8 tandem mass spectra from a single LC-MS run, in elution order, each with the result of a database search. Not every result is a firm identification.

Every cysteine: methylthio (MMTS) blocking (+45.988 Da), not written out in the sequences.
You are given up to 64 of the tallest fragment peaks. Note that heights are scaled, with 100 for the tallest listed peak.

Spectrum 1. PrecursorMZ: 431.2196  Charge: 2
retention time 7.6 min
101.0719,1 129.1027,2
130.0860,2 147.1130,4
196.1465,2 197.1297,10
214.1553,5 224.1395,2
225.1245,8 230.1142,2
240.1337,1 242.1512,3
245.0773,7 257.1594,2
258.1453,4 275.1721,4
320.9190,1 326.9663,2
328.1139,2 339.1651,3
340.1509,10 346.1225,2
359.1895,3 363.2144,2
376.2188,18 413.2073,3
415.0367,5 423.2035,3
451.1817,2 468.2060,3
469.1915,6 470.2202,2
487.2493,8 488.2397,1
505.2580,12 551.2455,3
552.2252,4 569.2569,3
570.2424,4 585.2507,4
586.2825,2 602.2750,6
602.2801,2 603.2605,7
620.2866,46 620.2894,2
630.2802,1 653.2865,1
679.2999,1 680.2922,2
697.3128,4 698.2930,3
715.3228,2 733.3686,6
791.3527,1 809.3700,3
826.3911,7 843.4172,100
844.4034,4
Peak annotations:
147.11 y1
275.17 y2
376.22 y3
505.26 y4
620.29 y5
733.37 y6
242.15 b2
715.32 b6
129.10 y1-H2O
130.09 y1-NH3
257.16 y2-H2O
258.15 y2-NH3
359.19 y3-NH3
487.25 y4-H2O
488.24 y4-NH3
602.28 y5-H2O
603.26 y5-NH3
224.14 b2-H2O
225.12 b2-NH3
339.17 b3-H2O
340.15 b3-NH3
468.21 b4-H2O
469.19 b4-NH3
569.26 b5-H2O
570.24 b5-NH3
697.31 b6-H2O
698.29 b6-NH3
101.07 a1
214.16 a2
328.11 int. DET-H2O
346.12 int. DET
Proposed sequence: QLDETQK
Estimated probability: 98%
Bonds covered: 6 of 6 | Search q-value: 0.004 | Measured neutral mass: 860.425 Da

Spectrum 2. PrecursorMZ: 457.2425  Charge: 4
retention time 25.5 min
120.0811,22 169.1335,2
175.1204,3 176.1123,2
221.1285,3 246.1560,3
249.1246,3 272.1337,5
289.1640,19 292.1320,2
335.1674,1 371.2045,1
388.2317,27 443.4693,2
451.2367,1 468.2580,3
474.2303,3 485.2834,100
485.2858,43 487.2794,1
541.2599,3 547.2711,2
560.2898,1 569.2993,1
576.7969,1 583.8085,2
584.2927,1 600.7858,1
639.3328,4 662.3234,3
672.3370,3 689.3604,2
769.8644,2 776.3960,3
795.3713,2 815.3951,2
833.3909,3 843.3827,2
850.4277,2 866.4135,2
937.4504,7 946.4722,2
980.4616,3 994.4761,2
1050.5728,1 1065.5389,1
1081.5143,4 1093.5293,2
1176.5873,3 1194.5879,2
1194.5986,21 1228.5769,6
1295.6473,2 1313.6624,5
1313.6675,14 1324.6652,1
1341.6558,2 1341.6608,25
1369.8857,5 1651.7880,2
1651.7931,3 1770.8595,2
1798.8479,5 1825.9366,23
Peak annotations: -
Proposed sequence: no reliable match
Measured neutral mass: 1824.941 Da

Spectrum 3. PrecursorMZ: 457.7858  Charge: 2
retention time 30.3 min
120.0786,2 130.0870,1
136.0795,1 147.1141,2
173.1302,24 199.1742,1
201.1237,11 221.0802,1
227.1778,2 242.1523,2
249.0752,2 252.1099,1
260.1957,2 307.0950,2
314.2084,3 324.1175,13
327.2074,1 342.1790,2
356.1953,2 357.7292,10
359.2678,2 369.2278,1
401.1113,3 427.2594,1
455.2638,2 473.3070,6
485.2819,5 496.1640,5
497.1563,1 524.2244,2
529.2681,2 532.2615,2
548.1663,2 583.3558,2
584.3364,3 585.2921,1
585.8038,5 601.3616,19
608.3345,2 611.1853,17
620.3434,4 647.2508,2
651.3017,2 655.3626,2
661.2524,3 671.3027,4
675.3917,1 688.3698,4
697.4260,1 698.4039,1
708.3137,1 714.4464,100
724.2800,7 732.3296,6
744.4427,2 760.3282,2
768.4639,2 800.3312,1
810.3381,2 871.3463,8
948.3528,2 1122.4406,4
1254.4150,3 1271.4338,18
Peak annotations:
147.11 y1
260.20 y2
359.27 y3
473.31 y4
601.36 y5
714.45 y6
357.73 y6++
201.12 b2
314.21 b3
655.36 b6
768.46 b7
130.09 y1-NH3
584.34 y5-NH3
697.43 y6-NH3
173.13 a2
227.18 int. II
242.15 int. IQ
327.21 int. NVL
342.18 int. QNV
356.20 int. IQN
455.26 int. IQNV
Proposed sequence: SIIQNVLK
Estimated probability: 90%
Bonds covered: 6 of 7 | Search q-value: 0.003 | Measured neutral mass: 913.557 Da

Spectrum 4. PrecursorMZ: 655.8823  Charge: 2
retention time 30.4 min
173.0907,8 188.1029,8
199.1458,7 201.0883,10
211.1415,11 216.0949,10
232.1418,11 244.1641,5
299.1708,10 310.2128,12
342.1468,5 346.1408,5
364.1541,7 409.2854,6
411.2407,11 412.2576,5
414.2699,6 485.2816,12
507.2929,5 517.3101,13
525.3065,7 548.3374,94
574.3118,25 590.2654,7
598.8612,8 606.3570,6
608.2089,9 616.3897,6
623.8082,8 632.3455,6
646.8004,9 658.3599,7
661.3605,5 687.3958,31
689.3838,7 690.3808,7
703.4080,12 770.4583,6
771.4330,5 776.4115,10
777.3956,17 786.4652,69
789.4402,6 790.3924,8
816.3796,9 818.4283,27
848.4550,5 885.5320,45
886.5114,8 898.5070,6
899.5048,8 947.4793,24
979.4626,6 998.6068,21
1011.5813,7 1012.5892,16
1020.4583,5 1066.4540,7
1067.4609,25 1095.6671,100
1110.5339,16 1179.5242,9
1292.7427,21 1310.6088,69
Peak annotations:
411.24 y3
574.31 y4
687.40 y5
786.47 y6
885.53 y7
998.61 y8
1095.67 y9
548.34 y9++
598.86 y10++
216.09 b2
525.31 b5
507.29 b5-H2O
606.36 b6-H2O
188.10 a2
199.15 int. VV
211.14 int. PL
310.21 int. PLV
409.29 int. PLVV
Proposed sequence: NTPLVVLYHVR
Estimated probability: 99%
Bonds covered: 8 of 10 | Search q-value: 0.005 | Measured neutral mass: 1309.750 Da
Likely co-fragmented peptide: NALLQINEPVAK [z=2] - b3 299.17, b4 412.26, y4 414.27, y8 898.51, y9 1011.58

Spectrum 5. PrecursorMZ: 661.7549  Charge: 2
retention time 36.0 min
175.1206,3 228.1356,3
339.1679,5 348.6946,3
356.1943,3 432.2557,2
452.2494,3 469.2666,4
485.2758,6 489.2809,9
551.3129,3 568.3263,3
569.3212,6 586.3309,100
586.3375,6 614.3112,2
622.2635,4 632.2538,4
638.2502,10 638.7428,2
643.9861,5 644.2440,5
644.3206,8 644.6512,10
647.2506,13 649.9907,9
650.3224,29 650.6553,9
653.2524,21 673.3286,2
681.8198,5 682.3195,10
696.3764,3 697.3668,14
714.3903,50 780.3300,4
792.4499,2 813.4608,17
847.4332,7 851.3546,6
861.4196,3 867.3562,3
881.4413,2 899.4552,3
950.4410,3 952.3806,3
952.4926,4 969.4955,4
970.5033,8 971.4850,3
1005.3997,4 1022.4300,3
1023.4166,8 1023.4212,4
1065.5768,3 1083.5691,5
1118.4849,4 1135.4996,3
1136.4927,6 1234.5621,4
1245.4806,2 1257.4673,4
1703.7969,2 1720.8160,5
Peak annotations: -
Proposed sequence: unidentified
Measured neutral mass: 1321.495 Da

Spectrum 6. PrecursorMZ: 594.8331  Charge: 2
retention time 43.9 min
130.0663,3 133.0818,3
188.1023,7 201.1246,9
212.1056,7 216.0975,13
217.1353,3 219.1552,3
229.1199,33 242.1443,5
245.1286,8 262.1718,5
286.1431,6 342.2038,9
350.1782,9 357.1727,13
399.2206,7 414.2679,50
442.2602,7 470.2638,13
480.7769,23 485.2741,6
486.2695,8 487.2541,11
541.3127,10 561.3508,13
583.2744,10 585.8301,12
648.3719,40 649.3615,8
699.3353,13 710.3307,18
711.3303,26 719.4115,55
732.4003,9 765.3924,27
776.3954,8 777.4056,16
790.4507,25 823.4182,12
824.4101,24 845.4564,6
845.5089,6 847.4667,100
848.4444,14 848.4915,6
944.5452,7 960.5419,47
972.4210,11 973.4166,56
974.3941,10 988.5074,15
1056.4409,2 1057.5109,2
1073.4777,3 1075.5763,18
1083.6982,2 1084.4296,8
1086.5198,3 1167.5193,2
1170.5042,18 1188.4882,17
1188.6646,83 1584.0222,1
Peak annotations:
414.27 y4
561.35 y5
648.37 y6
719.41 y7
790.45 y8
847.47 y9
960.54 y10
480.78 y10++
1075.58 y11
229.12 b2
342.20 b3
399.22 b4
470.26 b5
541.31 b6
201.12 a2
442.26 a5
585.83 parent-H2O++
1188.66 parent
217.14 int. FP-CO
245.13 int. FP
286.14 int. DLG
357.17 int. DLGA
Proposed sequence: IDLGAASFPGLK
Estimated probability: 98%
Bonds covered: 8 of 11 | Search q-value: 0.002 | Measured neutral mass: 1187.652 Da

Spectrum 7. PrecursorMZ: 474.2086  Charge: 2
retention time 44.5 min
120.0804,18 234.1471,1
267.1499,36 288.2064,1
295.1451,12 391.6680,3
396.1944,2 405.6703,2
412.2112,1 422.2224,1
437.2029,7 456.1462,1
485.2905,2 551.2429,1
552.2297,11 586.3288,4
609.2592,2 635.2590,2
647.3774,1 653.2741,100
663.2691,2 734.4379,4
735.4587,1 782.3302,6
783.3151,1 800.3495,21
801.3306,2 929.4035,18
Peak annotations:
288.21 y2
437.20 y3
552.23 y4
653.27 y5
800.35 y6
295.15 b2
396.19 b3
782.33 y6-H2O
783.32 y6-NH3
391.67 y6-H2O++
267.15 a2
120.08 immonium F
Proposed sequence: FFTDCLR
Estimated probability: 95%
Bonds covered: 5 of 6 | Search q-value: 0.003 | Measured neutral mass: 946.403 Da

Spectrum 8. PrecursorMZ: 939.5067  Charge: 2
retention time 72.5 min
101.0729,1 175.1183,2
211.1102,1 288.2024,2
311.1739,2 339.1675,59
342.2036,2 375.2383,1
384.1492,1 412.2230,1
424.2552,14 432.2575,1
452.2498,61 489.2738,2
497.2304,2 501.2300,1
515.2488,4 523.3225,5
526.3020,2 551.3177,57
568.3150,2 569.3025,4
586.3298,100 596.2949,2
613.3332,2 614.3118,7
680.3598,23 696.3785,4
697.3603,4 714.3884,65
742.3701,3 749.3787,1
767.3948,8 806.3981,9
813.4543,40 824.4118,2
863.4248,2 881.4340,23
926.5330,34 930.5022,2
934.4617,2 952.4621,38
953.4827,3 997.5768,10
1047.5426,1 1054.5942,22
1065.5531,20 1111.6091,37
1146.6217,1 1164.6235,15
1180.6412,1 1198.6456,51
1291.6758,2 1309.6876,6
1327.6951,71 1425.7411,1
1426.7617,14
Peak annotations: -
Proposed sequence: no reliable match
Measured neutral mass: 1876.999 Da

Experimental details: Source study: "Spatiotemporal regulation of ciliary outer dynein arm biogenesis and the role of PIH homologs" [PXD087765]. Species of origin: Trypanosoma brucei. YFP-IC1 captured on GFP-Trap beads (BioID2 baits on streptavidin beads); on-bead TCEP reduction, MMTS alkylation, overnight trypsin digestion, desalting; LC-MS/MS on TripleTOF 5600. Sample conditions: genotype: PIH1D1 RNAi knockdown. Protein cleavage by trypsin. Data acquired on TripleTOF 5600.